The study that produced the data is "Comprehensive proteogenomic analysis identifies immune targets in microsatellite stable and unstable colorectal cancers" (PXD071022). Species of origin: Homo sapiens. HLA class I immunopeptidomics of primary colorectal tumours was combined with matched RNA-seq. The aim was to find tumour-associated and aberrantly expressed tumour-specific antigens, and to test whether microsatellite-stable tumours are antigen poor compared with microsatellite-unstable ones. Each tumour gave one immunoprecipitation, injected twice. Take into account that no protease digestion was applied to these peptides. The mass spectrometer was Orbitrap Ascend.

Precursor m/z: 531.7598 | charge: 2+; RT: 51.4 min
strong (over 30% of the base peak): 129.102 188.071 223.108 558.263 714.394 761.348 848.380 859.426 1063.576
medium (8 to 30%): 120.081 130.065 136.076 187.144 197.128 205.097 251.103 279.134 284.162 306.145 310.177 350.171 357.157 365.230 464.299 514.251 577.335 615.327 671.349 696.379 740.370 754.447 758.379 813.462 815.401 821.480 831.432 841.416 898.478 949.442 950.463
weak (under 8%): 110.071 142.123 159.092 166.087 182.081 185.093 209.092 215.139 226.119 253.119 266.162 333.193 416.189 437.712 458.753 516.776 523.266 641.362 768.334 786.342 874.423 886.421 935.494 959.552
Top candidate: LTSPDSEKW
Estimated confidence: 99%
PTMs: none
Formula: C47H71N11O17
Calculated mass: 1061.5029 Da
Mass error: +2.0 ppm
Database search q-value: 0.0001
Source protein: Dual E2 ubiquitin-conjugating enzyme/E3 ubiquitin-protein ligase BIRC6 (BIRC6, Q9NR09)
Position in protein: 698-706
Precursor neutral mass: 1061.505 Da
Peak labels: 159.092 immonium W; 187.144 a2; 197.128 b2-H2O; 205.097 y1; 215.139 b2; 284.162 b3-H2O; 333.193 y2; 514.251 b5; 761.348 y6; 848.380 y7
Probably mixed in: SYVHKVPSF (2+, m/z 532.28): 166.087 y1; 251.103 b2; 253.119 y2; 350.171 b3; 577.335 y5; 615.327 b5; 714.394 b6; 813.462 y7; 898.478 b8